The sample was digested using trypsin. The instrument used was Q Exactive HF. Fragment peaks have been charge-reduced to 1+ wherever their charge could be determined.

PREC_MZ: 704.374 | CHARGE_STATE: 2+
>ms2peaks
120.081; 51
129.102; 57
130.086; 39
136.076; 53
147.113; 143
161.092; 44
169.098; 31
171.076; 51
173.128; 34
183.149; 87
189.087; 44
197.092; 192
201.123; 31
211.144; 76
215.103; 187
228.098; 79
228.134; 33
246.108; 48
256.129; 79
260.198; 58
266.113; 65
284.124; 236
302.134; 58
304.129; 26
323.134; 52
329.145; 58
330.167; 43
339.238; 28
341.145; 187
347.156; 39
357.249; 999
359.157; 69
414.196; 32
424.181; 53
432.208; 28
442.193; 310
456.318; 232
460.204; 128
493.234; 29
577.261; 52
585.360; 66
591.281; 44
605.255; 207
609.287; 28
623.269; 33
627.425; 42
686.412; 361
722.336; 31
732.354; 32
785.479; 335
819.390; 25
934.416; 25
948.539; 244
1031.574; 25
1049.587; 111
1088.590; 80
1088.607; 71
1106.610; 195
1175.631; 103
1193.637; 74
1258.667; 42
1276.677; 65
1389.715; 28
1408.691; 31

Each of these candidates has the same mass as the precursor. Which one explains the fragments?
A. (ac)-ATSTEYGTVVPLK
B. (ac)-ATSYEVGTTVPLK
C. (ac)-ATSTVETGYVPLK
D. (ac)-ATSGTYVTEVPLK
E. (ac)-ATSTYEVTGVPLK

Pick D, (ac)-ATSGTYVTEVPLK.

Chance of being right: 99%
What each peak is: 129.10 y1-H2O, 130.09 y1-NH3, 136.08 imm Y, 147.11 y1, 161.09 int(TS-CO), 171.08 int(TS-H2O), 173.13 int(VT-CO), 183.15 int(PL-CO), 189.09 int(TS), 197.09 b2-H2O, 201.12 int(VT), 211.14 int(PL), 215.10 b2, 228.10 int(TSG-H2O), 246.11 int(TSG), 260.20 y2, 284.12 b3-H2O, 302.13 b3, 330.17 int(VTE), 339.24 y3-H2O, 341.15 b4-H2O, 347.16 int(TSGT), 357.25 y3, 359.16 b4, 432.21 a5, 442.19 b5-H2O, 456.32 y4, 460.20 b5, 585.36 y5, 605.26 b6-H2O, 623.27 b6, 686.41 y6, 722.34 b7, 785.48 y7, 934.42 b9-H2O, 948.54 y8, 1031.57 y9-H2O, 1049.59 y9, 1088.59 y10-H2O, 1106.61 y10, 1175.63 y11-H2O, 1193.64 y11, 1276.68 y12-H2O